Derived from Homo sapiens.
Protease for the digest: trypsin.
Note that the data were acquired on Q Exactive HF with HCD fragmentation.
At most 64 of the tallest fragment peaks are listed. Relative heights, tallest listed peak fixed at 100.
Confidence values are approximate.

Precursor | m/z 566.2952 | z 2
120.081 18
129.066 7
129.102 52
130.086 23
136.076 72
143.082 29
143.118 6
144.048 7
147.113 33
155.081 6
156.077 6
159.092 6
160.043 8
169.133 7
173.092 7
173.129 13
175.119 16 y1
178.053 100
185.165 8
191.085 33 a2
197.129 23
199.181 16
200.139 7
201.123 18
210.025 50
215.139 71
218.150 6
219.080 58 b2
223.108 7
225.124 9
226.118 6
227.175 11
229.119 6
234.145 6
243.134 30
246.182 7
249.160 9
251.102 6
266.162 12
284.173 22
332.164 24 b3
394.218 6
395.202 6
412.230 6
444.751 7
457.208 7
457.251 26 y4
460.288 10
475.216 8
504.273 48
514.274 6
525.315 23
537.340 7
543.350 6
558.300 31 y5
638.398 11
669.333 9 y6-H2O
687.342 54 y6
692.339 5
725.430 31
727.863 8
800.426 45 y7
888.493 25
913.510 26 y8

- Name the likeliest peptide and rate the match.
  SMLLETPQGR
Chance of being right: 0.99
Other possibilities: -